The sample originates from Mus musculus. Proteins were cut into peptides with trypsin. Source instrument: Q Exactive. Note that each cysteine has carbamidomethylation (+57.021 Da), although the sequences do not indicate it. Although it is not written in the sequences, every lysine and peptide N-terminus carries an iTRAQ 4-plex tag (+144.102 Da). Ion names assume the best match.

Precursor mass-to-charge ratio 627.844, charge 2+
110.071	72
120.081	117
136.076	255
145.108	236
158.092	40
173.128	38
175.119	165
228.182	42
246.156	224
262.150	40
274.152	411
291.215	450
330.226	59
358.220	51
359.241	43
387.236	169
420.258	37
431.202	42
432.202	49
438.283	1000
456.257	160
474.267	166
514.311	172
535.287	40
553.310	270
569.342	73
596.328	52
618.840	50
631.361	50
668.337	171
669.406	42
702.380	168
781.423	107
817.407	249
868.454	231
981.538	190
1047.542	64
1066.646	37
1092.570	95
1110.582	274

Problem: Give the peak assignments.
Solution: y1 +K = 291.215, y2 +F = 438.283, y3 +D = 553.310, y4 +D = 668.337, y5 +L = 781.423, y6 +S = 868.454, y7 +L = 981.538, b1 +E = 274.152, b2 +L = 387.236, b3 +S = 474.267, b5 +LD = 702.380, b6 +D = 817.407, b3-H2O = 456.257, b4-H2O = 569.342, a1 = 246.156, a2 = 359.241, prec-H2O++ = 618.840, imm. F = 120.081, intact tag = 145.108

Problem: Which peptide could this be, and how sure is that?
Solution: ELSLDDFK
Match confidence: 99%
Other contenders: none in contention

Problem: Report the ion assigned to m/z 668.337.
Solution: m/z 668.337 is identified as y4, representing the last 4 residues (DDFK), charge 1+.

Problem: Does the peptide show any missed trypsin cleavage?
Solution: No, none.

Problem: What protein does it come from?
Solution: Thioredoxin-dependent peroxide reductase, mitochondrial (Prdx3, P20108), residues 85 to 92; the same sequence is also encoded elsewhere (other genes: 1).